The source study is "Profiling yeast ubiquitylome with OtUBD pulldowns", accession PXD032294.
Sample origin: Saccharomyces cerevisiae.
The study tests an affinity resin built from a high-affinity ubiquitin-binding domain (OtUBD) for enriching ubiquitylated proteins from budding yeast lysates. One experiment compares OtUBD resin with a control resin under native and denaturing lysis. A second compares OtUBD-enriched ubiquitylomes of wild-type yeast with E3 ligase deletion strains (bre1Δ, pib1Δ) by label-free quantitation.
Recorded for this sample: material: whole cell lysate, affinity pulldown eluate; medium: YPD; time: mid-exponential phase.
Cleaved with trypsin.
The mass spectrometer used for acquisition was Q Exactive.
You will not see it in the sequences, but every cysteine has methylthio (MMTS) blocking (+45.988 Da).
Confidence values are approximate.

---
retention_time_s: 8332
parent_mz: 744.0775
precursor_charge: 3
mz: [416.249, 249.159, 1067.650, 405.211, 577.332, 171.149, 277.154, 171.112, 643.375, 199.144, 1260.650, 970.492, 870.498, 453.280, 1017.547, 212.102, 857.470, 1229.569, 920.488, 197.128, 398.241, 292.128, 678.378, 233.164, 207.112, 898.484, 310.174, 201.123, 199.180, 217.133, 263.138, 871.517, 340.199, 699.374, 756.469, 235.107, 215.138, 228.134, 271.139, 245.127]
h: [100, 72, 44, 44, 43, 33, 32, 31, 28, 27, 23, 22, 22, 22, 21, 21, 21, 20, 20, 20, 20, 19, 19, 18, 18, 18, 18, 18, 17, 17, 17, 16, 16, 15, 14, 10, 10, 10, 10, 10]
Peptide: LYQLPNKLNEFNINIPTAK (probable)
Elemental formula: C103H164N26O29 | Mass error: -2.3 ppm | Intensity explained: 46% | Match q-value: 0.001 | Protein's organism: Saccharomyces cerevisiae | Observed mass: 2229.211 Da | Stretches of unproven order: L1-Y2, L4-L8, N9-F11, N12-I13, N14-I15, P16-K19
Assigned peaks: 201.123 (y2-NH3+), 212.102 (internal PN), 228.134 (internal LN), 249.159 (a2+), 277.154 (b2+), 292.128 (internal YQ), 340.199 (internal PNK), 398.241 (y4-H2O+), 405.211 (b3+), 416.249 (y4+), 453.280 (internal LPNK), 643.375 (y6+), 870.498 (y8+), 1260.650 (y11+)